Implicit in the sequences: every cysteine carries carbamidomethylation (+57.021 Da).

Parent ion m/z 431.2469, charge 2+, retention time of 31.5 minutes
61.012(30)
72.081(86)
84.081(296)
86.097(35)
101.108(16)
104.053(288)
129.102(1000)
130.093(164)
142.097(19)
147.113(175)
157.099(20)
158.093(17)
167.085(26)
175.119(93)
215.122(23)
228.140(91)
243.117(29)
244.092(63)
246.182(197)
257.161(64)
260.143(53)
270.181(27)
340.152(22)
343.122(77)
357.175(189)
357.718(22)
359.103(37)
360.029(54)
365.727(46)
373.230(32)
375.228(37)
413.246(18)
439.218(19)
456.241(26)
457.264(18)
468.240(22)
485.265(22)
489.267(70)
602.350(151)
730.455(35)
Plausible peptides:
- MKLNEVK [very high]
Mods: none; Theoretical neutral mass: 860.4790 Da; Mass error: +0.3 ppm; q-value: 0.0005; Taxon: Streptococcus pneumoniae; Residues whose order the peaks leave open: none
Marked peaks:
- 147.113: y1
- 246.182: y2
- 375.228: y3
- 489.267: y4
- 602.350: y5
- 730.455: y6
- 365.727: y6^2
- 260.143: b2
- 373.230: b3
- 129.102: y1-H2O
- 243.117: b2-NH3
- 357.175: LNE internal
- 72.081: imm. V
- 84.081: imm. K-NH3
- 86.097: imm. L/I
- 101.108: imm. K
- 104.053: imm. M

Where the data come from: Organism: Streptococcus pneumoniae TIGR4. The sample: strain: TIGR4; material: purified 70S ribosome; genotype: wild type; extract: in-gel trypsin digest, three gel slices. The peptides come from proteins digested with trypsin. The measurements were made on Q Exactive HF.